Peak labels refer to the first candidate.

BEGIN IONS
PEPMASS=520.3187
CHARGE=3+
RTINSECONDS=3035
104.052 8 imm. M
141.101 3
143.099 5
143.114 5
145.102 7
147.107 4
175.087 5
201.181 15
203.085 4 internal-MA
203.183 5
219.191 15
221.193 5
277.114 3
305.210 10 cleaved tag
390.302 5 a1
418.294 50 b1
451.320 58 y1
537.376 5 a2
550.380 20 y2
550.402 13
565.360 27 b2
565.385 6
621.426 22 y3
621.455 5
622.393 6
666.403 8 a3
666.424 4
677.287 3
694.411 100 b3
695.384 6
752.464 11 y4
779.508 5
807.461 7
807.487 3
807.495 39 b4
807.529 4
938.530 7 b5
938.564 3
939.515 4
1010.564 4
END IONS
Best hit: (+304.21)-LFEIMAVK(+304.21)
Certainty: almost certain
Competing matches: -
Mods: an iTRAQ 8-plex tag on the N-terminus and an iTRAQ 8-plex tag on K8
Monoisotopic mass: 1557.9414 Da
Precursor mass error: -4.6 ppm
Backbone bonds with an ion: 7 of 7
Measured neutral mass: 1557.934 Da
Residues whose order the peaks leave open: none

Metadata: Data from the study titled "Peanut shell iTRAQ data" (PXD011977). Source species: Arachis hypogaea. Sample details: run type: fraction series; material: shell; extract: high-pH reversed-phase peptide fraction; itraq channels: mixed treatment conditions. Proteins were proteolysed with trypsin. Data were collected on TripleTOF 5600.